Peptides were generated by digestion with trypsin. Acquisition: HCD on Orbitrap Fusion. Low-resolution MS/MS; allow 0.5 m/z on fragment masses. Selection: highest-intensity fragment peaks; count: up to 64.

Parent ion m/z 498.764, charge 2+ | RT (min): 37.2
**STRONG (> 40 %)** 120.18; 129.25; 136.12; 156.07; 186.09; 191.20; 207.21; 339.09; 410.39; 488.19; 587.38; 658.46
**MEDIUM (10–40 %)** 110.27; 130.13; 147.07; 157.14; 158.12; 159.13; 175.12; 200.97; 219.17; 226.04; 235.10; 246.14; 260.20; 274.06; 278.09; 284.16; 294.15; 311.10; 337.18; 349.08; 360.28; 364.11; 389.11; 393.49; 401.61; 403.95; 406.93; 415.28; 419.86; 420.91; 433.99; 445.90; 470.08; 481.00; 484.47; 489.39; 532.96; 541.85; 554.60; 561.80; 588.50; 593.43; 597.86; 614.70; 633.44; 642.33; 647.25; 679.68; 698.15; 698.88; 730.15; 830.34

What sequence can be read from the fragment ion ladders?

For precursor m/z 498.764 and charge 2+: neutral mass 995.513 Da.

Start at 19.018 (water plus a proton) and follow the y series from the C-terminus:
y1 175.12: +156.10 = R
y2 246.14: +71.02 = A
y3 360.28: +114.14 = N
y4 488.19: +127.91 = K/Q
y5 587.38: +99.19 = V
y6 658.46: +71.08 = A
Last y -> MH+ (whole peptide): 338.06 = residues not identified by this step

Take a proton (1.007) as the start and read the b series from the N-terminus:
b2 226.04: +225.03 = a gap that fits K/Q + P (order open)
b3 339.09: +113.05 = L/I
b4 410.39: +71.30 = A

These singly charged ions give only part of the sequence: <225.03>LAV(K/Q)NAR. Mass does not tell L from I, so L stands for either.

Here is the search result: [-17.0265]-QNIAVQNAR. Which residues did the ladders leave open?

[-17.0265]-QN accounts for the 225.03 gap (calc. 225.075).
Peptide mass: 995.515 Da (calculated).

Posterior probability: 99%
Peak labels:
  175.12 y1
  226.04 b2
  246.14 y2
  311.10 a3
  339.09 b3
  360.28 y3
  410.39 b4
  488.19 y4
  587.38 y5
  588.50 y5 isotope
  658.46 y6